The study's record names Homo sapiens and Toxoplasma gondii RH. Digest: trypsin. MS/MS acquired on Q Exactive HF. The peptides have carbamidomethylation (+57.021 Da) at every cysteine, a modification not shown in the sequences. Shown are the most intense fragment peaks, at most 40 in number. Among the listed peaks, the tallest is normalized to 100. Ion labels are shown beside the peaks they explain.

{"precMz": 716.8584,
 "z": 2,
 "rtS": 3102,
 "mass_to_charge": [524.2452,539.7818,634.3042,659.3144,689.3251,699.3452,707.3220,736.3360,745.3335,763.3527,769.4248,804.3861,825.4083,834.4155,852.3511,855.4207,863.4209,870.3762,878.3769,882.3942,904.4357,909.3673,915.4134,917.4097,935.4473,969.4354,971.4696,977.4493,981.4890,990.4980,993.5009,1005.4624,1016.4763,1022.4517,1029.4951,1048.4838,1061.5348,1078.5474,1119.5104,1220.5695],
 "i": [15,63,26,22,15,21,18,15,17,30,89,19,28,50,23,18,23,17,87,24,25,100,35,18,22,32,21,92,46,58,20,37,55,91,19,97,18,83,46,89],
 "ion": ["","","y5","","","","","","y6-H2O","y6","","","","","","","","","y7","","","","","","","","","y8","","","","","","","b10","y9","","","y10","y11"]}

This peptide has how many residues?
13 amino acid residues.

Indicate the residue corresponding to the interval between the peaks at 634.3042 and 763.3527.
Spacing 129.0485 -> glutamate (E), residue mass 129.0426.

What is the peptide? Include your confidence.
LVTAAVDETEQEK
How sure: high, 90%

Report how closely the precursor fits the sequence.
Since the calculated m/z is 716.8619, the error works out to -4.9 ppm.

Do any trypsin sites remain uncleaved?
Zero missed sites.